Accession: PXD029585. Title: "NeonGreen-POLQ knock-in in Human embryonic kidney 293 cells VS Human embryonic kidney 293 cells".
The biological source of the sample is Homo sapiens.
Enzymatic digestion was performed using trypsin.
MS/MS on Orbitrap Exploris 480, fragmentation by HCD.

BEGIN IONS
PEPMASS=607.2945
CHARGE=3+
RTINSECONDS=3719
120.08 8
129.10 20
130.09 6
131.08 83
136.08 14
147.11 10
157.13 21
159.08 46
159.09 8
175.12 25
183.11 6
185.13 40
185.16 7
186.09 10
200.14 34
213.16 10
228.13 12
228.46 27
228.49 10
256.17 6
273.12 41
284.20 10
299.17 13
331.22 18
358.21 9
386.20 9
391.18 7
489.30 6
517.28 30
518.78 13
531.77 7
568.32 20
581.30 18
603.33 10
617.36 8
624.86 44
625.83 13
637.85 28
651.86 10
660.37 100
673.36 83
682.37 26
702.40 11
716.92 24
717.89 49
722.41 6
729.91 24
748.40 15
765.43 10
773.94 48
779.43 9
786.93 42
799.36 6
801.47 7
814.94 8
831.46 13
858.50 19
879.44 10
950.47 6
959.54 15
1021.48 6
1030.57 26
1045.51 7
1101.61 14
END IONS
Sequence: NPDGSLSQAAMMQSALAK
Confidence: highly likely, 90%
Modifications: none
Formula: C74H126N22O27S2
Theoretical neutral mass: 1818.8604 Da
Mass error: +0.7 ppm
Intensity explained: 9%
Protein: ATP-dependent RNA helicase DHX8 (DHX8, Q14562)
Location: 467-484
Stretches of unproven order: N1-Q8, S14-A17
What each peak is: 147.11 is y1 | 489.30 is y5 | 617.36 is y6 | 748.40 is y7 | 879.44 is y8 | 950.47 is y9 | 799.36 is b8 | 129.10 is y1-18 | 130.09 is y1-17 | 200.14 is y2-18
Likely also present: IAATGVVLDLDK/2 at m/z 607.85, with 185.13 is b2 | 256.17 is b3 | 603.33 is y5 | 702.40 is y6 | 801.47 is y7 | 858.50 is y8 | 959.54 is y9 | 1030.57 is y10 | 1101.61 is y11